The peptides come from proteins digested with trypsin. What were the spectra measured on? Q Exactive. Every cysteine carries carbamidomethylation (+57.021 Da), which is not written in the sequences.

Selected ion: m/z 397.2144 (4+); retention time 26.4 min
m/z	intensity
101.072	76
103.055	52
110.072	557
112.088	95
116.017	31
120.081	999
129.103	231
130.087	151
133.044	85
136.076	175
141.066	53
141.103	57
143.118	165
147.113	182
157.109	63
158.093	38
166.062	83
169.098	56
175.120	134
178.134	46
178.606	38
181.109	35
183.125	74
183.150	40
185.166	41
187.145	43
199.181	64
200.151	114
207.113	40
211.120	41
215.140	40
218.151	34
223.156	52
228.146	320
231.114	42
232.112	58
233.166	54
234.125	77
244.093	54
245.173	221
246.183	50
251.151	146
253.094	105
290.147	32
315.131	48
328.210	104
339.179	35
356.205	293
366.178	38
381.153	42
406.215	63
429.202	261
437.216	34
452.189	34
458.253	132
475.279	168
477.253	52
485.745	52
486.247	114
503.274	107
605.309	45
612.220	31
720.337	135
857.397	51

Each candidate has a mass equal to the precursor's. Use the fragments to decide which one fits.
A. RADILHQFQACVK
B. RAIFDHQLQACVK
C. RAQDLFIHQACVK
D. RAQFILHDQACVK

D (RAQFILHDQACVK). Match counts for b and y ions: 6 for A, 7 for B, 8 for C and 13 for D.

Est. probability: 0.99
Peaks accounted for: 147.11 y1; 246.18 y2; 406.22 y3; 477.25 y4; 605.31 y5; 720.34 y6; 857.40 y7; 429.20 y7++; 485.75 y8++; 228.15 b2; 356.21 b3; 178.61 b3++; 503.27 b4; 129.10 y1-H2O; 130.09 y1-NH3; 211.12 b2-NH3; 339.18 b3-NH3; 486.25 b4-NH3; 200.15 a2; 328.21 a3; 475.28 a4; 223.16 int(LH-CO); 244.09 int(DQ); 251.15 int(LH); 253.09 int(HD); 315.13 int(DQA); 366.18 int(LHD); 381.15 int(HDQ); 452.19 int(HDQA); 101.07 immonium Q; 110.07 immonium H; 112.09 immonium R-NH3; 120.08 immonium F; 133.04 immonium C(cam)